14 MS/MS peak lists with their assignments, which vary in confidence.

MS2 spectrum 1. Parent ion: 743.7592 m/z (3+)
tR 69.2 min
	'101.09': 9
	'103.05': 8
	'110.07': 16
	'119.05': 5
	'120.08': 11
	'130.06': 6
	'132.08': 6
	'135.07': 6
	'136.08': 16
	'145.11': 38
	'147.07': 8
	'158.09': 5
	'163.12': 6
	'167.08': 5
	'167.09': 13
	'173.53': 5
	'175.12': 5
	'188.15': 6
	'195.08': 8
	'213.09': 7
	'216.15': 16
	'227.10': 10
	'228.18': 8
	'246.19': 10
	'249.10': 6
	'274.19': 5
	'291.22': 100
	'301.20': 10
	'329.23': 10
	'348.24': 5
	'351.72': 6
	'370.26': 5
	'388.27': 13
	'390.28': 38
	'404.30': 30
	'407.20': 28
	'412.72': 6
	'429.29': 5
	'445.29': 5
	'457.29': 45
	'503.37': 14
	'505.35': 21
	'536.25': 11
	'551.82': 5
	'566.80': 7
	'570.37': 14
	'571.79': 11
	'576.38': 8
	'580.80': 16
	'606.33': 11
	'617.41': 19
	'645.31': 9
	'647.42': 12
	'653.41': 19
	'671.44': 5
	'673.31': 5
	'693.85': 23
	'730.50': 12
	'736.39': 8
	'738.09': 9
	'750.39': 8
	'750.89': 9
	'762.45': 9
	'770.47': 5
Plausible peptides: {"[iTRAQ4plex]-FDEHQSK[iTRAQ4plex]PEILNLVK[iTRAQ4plex]": "very high"}
Bonds covered: 11 of 14
Stretches of unproven order: F1-D2, Q5-S6, P8-E9
Matched peaks: 291.22 (y1), 390.28 (y2), 503.37 (y3), 617.41 (y4), 730.50 (y5), 671.44 (y9(2+)), 407.20 (b2), 536.25 (b3), 673.31 (b4), 580.80 (b7(2+)), 693.85 (b9(2+)), 750.39 (b10(2+)), 274.19 (y1-17), 770.47 (y11-17(2+)), 571.79 (b7-18(2+)), 645.31 (a4), 738.09 (precursor-17(3+)), 227.10 (internal PE), 370.26 (internal K[iTRAQ4plex]P), 457.29 (internal SK[iTRAQ4plex]P), 110.07 (imm. H), 120.08 (imm. F), 145.11 (whole tag), 750.89 (b10(2+) isotope)

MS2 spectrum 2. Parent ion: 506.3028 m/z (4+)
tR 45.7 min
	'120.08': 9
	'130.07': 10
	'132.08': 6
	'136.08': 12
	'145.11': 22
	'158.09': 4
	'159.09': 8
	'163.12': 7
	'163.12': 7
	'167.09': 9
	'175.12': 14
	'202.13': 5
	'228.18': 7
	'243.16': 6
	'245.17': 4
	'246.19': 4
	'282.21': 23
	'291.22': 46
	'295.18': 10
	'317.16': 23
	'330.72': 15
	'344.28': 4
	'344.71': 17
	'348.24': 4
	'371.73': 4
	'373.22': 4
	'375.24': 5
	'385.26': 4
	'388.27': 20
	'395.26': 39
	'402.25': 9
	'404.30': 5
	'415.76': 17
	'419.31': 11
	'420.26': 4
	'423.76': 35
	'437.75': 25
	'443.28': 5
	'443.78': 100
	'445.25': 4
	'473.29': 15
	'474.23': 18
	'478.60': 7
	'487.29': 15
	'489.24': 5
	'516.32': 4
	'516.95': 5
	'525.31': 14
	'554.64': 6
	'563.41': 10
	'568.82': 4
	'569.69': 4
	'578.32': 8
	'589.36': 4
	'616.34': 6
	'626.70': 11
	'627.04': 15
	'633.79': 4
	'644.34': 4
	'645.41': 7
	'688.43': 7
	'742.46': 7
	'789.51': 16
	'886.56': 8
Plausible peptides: {"[iTRAQ4plex]-GDK[iTRAQ4plex]VWVYPPEK[iTRAQ4plex]K[iTRAQ4plex]": "very high"}
Bonds covered: 10 of 11
Stretches of unproven order: P9-E10
Matched peaks: 291.22 (y1), 563.41 (y2), 282.21 (y2(2+)), 789.51 (y4), 395.26 (y4(2+)), 886.56 (y5), 443.78 (y5(2+)), 525.31 (y6(2+)), 202.13 (b1), 317.16 (b2), 589.36 (b3), 295.18 (b3(2+)), 688.43 (b4), 344.71 (b4(2+)), 437.75 (b5(2+)), 487.29 (b6(2+)), 568.82 (b7(2+)), 402.25 (internal EK[iTRAQ4plex]), 136.08 (imm. Y), 159.09 (imm. W), 145.11 (whole tag)

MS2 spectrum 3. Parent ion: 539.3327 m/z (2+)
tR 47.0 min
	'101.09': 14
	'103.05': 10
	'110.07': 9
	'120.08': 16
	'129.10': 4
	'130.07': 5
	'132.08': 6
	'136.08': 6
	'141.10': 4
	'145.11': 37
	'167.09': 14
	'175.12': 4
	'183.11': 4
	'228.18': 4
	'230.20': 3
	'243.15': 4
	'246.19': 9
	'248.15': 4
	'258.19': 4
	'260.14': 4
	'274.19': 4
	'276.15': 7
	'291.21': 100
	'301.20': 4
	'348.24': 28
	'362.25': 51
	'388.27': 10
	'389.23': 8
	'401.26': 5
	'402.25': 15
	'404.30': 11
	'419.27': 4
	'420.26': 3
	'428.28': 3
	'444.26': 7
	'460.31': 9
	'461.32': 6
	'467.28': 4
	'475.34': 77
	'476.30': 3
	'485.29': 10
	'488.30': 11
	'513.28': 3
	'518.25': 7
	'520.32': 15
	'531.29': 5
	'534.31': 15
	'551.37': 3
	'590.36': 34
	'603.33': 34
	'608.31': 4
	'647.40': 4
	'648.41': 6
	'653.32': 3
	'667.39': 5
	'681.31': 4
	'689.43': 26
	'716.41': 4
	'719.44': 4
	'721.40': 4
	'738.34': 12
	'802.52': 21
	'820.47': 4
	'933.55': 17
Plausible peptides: {"[iTRAQ4plex]-MLVDLAK[iTRAQ4plex]": "very high"}
Bonds covered: 6 of 6
Stretches of unproven order: none
Matched peaks: 291.21 (y1), 362.25 (y2), 475.34 (y3), 590.36 (y4), 689.43 (y5), 802.52 (y6), 276.15 (b1), 389.23 (b2), 488.30 (b3), 603.33 (b4), 716.41 (b5), 274.19 (y1-17), 248.15 (a1), 460.31 (a3), 145.11 (whole tag)

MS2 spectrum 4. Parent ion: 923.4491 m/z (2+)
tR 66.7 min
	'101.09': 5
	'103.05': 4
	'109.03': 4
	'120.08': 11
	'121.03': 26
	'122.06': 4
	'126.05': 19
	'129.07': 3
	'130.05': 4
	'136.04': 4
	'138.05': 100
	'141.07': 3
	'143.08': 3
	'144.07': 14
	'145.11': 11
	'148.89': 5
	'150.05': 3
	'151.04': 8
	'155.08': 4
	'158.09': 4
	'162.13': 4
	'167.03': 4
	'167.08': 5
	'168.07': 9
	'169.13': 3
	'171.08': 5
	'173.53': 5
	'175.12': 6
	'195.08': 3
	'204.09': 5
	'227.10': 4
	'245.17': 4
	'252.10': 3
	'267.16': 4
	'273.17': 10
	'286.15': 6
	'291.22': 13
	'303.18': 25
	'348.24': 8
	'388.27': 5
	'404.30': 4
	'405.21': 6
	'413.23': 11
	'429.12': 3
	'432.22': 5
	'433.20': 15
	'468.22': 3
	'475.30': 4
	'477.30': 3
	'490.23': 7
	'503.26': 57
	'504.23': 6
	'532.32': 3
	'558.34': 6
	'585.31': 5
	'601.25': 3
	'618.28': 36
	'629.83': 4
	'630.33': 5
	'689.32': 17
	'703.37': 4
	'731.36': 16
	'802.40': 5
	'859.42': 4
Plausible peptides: {"[iTRAQ4plex]-QC[Carbamidomethyl]ANLQNAIADAEQR": "very high"}
Bonds covered: 12 of 14
Stretches of unproven order: N7-A8, A10-D11
Matched peaks: 175.12 (y1), 303.18 (y2), 432.22 (y3), 503.26 (y4), 689.32 (y6), 802.40 (y7), 273.17 (b1), 433.20 (b2), 504.23 (b3), 618.28 (b4), 731.36 (b5), 859.42 (b6), 158.09 (y1-17), 286.15 (y2-17), 601.25 (b4-17), 245.17 (a1), 405.21 (a2), 703.37 (a5), 145.11 (whole tag)

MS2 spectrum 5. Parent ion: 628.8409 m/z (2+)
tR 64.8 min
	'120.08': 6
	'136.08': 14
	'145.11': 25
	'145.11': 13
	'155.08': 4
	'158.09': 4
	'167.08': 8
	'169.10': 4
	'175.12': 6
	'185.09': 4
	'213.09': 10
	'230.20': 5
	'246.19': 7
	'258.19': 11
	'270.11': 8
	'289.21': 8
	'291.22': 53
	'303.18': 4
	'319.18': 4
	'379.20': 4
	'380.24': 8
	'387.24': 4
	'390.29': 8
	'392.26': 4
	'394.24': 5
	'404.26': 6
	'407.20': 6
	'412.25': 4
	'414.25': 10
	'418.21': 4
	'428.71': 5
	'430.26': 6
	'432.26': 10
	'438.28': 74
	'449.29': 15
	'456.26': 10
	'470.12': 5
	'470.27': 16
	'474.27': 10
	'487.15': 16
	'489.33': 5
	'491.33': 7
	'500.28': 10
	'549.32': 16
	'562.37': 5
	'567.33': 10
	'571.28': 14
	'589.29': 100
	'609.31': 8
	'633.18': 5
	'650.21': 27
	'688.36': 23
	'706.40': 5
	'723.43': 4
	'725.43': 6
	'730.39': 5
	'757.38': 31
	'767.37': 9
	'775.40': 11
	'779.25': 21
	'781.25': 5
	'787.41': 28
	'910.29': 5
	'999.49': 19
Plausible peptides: {"[iTRAQ4plex]-LPDGYEFK[iTRAQ4plex]": "very high"}
Bonds covered: 6 of 7
Stretches of unproven order: P2-D3
Matched peaks: 291.22 (y1), 438.28 (y2), 567.33 (y3), 730.39 (y4), 787.41 (y5), 999.49 (y7), 258.19 (b1), 470.27 (b3), 549.32 (y3-18), 230.20 (a1), 270.11 (internal PDG), 120.08 (imm. F), 136.08 (imm. Y), 145.11 (whole tag)

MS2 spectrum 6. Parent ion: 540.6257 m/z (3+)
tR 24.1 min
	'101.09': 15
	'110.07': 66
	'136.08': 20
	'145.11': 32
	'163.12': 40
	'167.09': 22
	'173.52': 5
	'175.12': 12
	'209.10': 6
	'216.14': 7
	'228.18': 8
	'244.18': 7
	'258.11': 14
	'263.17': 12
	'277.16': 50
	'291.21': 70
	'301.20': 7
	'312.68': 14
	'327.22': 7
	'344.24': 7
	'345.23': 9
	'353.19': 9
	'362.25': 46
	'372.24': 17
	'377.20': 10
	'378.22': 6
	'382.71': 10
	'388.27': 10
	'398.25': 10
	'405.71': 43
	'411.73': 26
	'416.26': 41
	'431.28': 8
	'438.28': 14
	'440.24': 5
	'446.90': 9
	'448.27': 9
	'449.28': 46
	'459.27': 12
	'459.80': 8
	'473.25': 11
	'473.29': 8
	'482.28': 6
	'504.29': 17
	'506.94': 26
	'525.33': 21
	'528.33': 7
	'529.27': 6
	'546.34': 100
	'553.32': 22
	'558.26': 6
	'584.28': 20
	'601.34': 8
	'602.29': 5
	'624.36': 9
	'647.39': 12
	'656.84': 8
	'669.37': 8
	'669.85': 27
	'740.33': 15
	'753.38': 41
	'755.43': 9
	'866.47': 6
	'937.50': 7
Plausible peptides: {"[iTRAQ4plex]-VTAHAEGYTPSAK[iTRAQ4plex]": "very high"}
Bonds covered: 12 of 12
Stretches of unproven order: none
Matched peaks: 291.21 (y1), 362.25 (y2), 449.28 (y3), 546.34 (y4), 647.39 (y5), 244.18 (b1), 345.23 (b2), 416.26 (b3), 553.32 (b4), 277.16 (b4(2+)), 624.36 (b5), 312.68 (b5(2+)), 377.20 (b6(2+)), 405.71 (b7(2+)), 344.24 (y2-18), 431.28 (y3-18), 528.33 (y4-18), 327.22 (b2-18), 398.25 (b3-18), 388.27 (a3), 525.33 (a4), 209.10 (internal AH), 258.11 (internal AEG), 110.07 (imm. H), 136.08 (imm. Y), 145.11 (whole tag)

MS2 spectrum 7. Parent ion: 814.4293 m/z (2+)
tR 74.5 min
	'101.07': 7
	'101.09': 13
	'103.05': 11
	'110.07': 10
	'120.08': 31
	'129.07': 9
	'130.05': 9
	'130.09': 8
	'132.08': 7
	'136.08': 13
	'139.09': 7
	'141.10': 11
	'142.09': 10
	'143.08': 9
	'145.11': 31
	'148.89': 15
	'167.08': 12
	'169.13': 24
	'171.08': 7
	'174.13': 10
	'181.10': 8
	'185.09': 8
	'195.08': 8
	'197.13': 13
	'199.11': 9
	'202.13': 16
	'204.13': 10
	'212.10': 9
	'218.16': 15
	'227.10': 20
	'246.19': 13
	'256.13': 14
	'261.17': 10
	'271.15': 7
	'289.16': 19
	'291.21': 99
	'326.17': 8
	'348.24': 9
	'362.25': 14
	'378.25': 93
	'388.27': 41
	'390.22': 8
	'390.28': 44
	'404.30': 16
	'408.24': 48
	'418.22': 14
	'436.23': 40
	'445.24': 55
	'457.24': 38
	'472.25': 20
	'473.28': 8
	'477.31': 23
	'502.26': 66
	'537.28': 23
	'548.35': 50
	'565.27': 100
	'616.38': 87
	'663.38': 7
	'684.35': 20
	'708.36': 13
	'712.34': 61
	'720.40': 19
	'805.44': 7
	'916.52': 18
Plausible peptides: {"[iTRAQ4plex]-GSFEFPVGDAVSK[iTRAQ4plex]": "very high"}
Bonds covered: 11 of 12
Stretches of unproven order: P6-V7
Matched peaks: 291.21 (y1), 378.25 (y2), 477.31 (y3), 548.35 (y4), 663.38 (y5), 720.40 (y6), 916.52 (y8), 202.13 (b1), 289.16 (b2), 436.23 (b3), 565.27 (b4), 712.34 (b5), 271.15 (b2-18), 418.22 (b3-18), 174.13 (a1), 261.17 (a2), 408.24 (a3), 537.28 (a4), 684.35 (a5), 169.13 (internal PV-28), 197.13 (internal PV), 120.08 (imm. F), 145.11 (whole tag)

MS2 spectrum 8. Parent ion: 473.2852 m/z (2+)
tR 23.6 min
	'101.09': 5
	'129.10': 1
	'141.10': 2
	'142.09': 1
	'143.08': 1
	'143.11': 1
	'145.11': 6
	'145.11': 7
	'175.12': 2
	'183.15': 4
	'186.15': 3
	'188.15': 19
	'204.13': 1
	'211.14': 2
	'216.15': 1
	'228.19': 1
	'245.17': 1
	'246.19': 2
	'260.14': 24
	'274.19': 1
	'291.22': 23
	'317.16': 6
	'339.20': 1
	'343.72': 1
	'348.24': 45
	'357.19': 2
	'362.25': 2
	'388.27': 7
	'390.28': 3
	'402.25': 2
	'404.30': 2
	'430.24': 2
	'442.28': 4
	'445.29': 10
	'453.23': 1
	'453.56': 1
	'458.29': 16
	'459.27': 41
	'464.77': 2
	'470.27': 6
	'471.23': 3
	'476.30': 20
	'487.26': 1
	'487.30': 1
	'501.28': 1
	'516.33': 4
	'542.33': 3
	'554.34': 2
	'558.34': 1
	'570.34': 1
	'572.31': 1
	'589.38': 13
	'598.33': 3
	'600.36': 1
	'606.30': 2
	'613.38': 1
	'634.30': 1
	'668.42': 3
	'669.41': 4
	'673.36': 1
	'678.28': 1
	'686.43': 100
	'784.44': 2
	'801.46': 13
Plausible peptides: {"[iTRAQ4plex]-TSPAGPK[iTRAQ4plex]": "high"}
Bonds covered: 5 of 6
Stretches of unproven order: T1-S2
Matched peaks: 291.22 (y1), 388.27 (y2), 445.29 (y3), 516.33 (y4), 613.38 (y5), 430.24 (b3), 501.28 (b4), 274.19 (y1-17), 402.25 (a3), 464.77 (precursor-17(2+))

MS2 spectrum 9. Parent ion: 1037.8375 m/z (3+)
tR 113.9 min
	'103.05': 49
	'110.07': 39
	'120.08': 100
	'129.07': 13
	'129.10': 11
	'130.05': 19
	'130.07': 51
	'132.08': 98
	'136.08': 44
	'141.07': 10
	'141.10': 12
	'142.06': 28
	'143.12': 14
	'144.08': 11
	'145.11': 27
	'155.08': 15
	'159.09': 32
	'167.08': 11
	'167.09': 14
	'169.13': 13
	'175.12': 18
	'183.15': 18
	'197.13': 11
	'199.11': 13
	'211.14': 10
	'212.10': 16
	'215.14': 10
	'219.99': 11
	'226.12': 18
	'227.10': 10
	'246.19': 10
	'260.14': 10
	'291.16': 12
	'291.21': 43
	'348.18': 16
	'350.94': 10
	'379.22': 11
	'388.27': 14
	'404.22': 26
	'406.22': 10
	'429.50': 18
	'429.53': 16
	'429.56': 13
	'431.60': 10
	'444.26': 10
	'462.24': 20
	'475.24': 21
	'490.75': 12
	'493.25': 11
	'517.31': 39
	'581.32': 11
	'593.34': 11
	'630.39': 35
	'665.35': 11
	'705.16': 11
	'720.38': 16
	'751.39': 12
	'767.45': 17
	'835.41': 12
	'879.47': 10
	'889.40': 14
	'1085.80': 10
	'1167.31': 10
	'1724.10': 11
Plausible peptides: {"[iTRAQ4plex]-GFGSLNDEGEGEFWLGNDYLHLLTQR": "high"}
Bonds covered: 10 of 25
Stretches of unproven order: G1-G3, L5-N6, E8-L15, G16-L20, T24-Q25
Matched peaks: 175.12 (y1), 404.22 (y3), 517.31 (y4), 630.39 (y5), 767.45 (y6), 665.35 (y11(2+)), 406.22 (b3), 493.25 (b4), 720.38 (b6), 835.41 (b7), 879.47 (y14-18(2+)), 475.24 (b4-18), 110.07 (imm. H), 120.08 (imm. F), 136.08 (imm. Y), 159.09 (imm. W), 145.11 (whole tag)

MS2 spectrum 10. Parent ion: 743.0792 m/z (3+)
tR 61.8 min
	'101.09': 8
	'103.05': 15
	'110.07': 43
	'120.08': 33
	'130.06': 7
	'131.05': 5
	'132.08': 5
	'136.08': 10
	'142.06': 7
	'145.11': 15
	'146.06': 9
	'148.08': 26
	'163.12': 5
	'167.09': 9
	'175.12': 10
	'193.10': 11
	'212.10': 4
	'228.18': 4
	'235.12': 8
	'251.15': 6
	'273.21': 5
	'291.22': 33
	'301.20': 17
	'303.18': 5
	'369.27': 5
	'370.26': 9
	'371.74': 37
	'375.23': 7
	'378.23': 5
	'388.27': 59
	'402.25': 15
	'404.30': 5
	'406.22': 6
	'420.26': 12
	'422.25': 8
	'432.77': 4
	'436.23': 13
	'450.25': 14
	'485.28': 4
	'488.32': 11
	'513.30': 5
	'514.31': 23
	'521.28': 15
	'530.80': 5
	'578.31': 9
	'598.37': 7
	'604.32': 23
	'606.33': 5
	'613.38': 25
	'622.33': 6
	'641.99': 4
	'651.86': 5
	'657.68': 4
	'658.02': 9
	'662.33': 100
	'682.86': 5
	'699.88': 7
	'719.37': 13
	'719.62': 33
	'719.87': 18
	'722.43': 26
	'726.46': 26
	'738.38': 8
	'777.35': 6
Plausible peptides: {"[iTRAQ4plex]-LQQVLHAGSGPC[Carbamidomethyl]LPHLLSR": "high"}
Bonds covered: 8 of 18
Stretches of unproven order: L1-Q3, A7-L13, P14-H15, L17-S18
Matched peaks: 175.12 (y1), 375.23 (y3), 488.32 (y4), 722.43 (y6), 682.86 (y13(2+)), 514.31 (b3), 613.38 (b4), 726.46 (b5), 530.80 (b9-18(2+)), 110.07 (imm. H), 145.11 (whole tag)

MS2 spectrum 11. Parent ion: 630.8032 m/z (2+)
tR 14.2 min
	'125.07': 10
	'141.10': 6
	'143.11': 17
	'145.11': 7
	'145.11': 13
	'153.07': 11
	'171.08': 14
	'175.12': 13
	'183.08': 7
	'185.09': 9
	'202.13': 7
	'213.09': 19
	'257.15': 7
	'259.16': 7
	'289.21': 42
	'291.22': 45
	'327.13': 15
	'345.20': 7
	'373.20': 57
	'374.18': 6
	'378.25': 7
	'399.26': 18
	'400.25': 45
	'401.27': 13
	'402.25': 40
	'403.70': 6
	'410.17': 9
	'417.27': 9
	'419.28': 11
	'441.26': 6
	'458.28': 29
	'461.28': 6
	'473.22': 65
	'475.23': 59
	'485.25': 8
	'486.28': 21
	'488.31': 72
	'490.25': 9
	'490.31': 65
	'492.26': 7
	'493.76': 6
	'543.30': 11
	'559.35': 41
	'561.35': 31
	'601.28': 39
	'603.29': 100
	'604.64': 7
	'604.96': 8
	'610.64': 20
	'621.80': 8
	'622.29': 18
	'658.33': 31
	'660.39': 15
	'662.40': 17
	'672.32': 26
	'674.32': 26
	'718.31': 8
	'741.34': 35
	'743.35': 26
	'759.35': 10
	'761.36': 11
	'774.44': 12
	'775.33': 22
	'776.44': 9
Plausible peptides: {"[iTRAQ4plex]-GGNIGDGGGAADR": "very high"}
Bonds covered: 7 of 12
Stretches of unproven order: G7-D12
Matched peaks: 175.12 (y1), 603.29 (y7), 718.31 (y8), 775.33 (y9), 202.13 (b1), 259.16 (b2), 373.20 (b3), 486.28 (b4), 543.30 (b5), 658.33 (b6), 345.20 (a3), 458.28 (a4), 621.80 (precursor-18(2+)), 622.29 (precursor-17(2+))

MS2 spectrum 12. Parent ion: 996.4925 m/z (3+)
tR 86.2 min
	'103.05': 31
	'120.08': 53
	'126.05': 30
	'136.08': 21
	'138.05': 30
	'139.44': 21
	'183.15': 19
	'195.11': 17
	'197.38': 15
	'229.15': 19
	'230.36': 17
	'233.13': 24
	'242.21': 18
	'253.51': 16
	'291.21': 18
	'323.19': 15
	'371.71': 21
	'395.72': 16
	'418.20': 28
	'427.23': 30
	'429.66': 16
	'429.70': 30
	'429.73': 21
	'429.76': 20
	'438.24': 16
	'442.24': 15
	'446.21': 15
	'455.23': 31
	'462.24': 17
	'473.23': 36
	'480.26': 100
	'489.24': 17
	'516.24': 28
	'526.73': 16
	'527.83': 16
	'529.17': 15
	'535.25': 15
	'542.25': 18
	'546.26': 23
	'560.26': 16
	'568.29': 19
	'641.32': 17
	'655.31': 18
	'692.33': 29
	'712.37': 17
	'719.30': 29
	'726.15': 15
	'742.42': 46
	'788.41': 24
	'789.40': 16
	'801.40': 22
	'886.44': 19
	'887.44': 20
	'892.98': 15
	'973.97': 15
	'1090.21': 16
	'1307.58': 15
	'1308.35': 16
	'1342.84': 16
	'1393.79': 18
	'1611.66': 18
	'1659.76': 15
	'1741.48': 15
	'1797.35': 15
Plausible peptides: {"[iTRAQ4plex]-NMTSPIADFPAPPPYSAVTPPPDAFSR": "low"}
Matched peaks: 480.26 (y4), 692.33 (y6), 789.40 (y7), 886.44 (y8), 801.40 (y15(2+)), 788.41 (b6), 473.23 (b3-18), 560.26 (b4-18), 455.23 (internal PPPY), 120.08 (imm. F), 136.08 (imm. Y), 887.44 (y8 isotope)

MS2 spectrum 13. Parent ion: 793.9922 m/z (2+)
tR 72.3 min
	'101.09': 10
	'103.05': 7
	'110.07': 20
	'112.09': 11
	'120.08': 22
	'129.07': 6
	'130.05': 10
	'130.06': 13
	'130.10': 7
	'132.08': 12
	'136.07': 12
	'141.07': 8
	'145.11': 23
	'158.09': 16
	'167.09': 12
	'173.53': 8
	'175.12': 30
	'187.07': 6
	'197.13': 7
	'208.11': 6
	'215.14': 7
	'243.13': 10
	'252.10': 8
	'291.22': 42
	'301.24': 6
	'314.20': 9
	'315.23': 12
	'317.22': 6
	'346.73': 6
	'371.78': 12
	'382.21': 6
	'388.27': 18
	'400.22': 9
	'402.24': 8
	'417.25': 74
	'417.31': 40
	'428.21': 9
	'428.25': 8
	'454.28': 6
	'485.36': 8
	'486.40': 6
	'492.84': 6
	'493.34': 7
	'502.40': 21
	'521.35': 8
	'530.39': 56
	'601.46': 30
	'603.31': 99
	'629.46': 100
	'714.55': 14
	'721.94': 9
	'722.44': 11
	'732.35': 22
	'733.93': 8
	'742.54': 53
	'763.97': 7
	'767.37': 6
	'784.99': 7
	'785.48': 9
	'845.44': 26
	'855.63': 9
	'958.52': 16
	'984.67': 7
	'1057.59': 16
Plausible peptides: {"[iTRAQ4plex]-K[iTRAQ4plex]LVILEGELER": "very high"}
Bonds covered: 9 of 10
Stretches of unproven order: L9-E10
Matched peaks: 175.12 (y1), 417.25 (y3), 603.31 (y5), 732.35 (y6), 845.44 (y7), 958.52 (y8), 1057.59 (y9), 417.31 (b1), 530.39 (b2), 629.46 (b3), 742.54 (b4), 855.63 (b5), 984.67 (b6), 492.84 (b6(2+)), 521.35 (b7(2+)), 158.09 (y1-17), 400.22 (y3-17), 502.40 (a2), 601.46 (a3), 714.55 (a4), 784.99 (precursor-18(2+)), 785.48 (precursor-17(2+)), 215.14 (internal LE-28), 243.13 (internal LE), 112.09 (imm. R-17), 145.11 (whole tag), 493.34 (b6(2+) isotope)

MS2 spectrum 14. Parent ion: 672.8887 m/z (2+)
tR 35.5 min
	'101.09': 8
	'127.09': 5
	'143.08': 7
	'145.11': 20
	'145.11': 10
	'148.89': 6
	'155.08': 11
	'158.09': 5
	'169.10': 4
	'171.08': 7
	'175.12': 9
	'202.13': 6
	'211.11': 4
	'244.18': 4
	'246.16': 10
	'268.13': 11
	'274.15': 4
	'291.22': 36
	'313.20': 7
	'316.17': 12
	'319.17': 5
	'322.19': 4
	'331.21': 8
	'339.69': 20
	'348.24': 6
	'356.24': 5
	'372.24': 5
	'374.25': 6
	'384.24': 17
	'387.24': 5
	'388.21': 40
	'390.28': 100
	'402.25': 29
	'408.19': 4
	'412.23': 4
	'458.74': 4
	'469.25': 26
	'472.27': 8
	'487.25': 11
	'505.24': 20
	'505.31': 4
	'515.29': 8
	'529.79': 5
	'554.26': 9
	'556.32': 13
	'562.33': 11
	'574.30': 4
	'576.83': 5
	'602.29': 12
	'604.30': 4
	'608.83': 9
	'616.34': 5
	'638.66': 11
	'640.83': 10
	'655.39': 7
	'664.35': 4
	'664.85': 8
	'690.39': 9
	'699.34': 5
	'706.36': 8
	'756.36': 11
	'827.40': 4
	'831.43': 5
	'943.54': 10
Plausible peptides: {"[iTRAQ4plex]-VSAPGVQGDVK[iTRAQ4plex]": "very high"}
Bonds covered: 9 of 10
Stretches of unproven order: P4-G5
Matched peaks: 291.22 (y1), 390.28 (y2), 505.31 (y3), 562.33 (y4), 690.39 (y5), 943.54 (y8), 472.27 (y8(2+)), 244.18 (b1), 331.21 (b2), 402.25 (b3), 556.32 (b5), 655.39 (b6), 313.20 (b2-18), 384.24 (b3-18), 374.25 (a3), 554.26 (internal PGVQGD)

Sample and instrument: Taxonomy: Homo sapiens. Pooled tissue disrupted in liquid nitrogen, lysed in 0.5% SDS/100 mM TEAB, BCA assay; serum pooled and depleted with MARS-14 column; iTRAQ labelling; LC-MS/MS on LTQ Orbitrap. Experimental condition: material: brain vessel tissue; groups in itraq mix: control and three intracranial aneurysm subgroups (pooled). The peptides result from digestion with trypsin. Recorded with HCD fragmentation (instrument: LTQ Orbitrap).